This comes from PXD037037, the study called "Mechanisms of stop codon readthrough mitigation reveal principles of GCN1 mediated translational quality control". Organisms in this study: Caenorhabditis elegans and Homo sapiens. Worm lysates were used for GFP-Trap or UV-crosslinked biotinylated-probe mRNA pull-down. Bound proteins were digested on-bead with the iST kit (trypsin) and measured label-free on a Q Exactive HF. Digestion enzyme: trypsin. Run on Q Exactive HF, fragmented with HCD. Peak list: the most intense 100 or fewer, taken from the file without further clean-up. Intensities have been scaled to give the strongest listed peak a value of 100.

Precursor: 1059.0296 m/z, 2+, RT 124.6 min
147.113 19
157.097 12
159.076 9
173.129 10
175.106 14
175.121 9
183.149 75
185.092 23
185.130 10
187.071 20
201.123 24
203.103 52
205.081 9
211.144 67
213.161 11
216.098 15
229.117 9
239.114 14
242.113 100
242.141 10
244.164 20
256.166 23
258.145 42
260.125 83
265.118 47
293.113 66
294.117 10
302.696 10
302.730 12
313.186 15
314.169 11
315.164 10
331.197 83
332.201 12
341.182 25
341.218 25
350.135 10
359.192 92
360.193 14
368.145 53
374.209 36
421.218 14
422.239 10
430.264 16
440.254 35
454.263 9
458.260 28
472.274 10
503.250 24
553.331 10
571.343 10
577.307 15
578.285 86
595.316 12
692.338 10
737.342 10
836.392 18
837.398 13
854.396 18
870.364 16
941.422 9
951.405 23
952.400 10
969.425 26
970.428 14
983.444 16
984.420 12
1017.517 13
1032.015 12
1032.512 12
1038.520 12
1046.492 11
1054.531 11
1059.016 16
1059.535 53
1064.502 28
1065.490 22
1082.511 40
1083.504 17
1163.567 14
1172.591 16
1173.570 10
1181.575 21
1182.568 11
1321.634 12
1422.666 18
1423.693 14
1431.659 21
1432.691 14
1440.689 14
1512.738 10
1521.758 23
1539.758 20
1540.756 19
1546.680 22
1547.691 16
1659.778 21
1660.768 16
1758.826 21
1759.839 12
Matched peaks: 205.08 (y2 +EG), 368.15 (y3 +Y), 578.29 (y5 +PI), 1172.59 (y11), 1431.66 (y14 +SGD), 1546.68 (y15 +D), 1659.78 (y16 +L), 203.10 (b2 +TT), 260.13 (b3 +G), 359.19 (b4 +V), 458.26 (b5 +V), 571.34 (b6 +L), 1440.69 (b15), 1539.76 (b16 +V), 187.07 (y2-H2O), 350.14 (y3-H2O), 185.09 (b2-H2O), 242.11 (b3-H2O), 341.18 (b4-H2O), 440.25 (b5-H2O), 553.33 (b6-H2O), 1321.63 (b14-H2O), 1422.67 (b15-H2O), 1521.76 (b16-H2O), 175.11 (a2), 331.20 (a4), 430.26 (a5), 1059.02 (precursor++), 256.17 (internal GVV), 258.15 (internal TGV), 374.21 (internal PIY), 503.25 (internal PIYE), 332.20 (a4 isotope), 360.19 (b4 isotope), 1540.76 (b16 isotope), 1547.69 (y15 isotope), 1660.77 (y16 isotope)
Call: TTGVVLDSGDGVTHTVPIYEG
How sure: secure
Chemical formula: C92H145N23O34
Calculated monoisotopic mass: 2116.0324 Da
Matched intensity: 50%
Bond coverage: 11 of 20
Precursor neutral mass: 2116.045 Da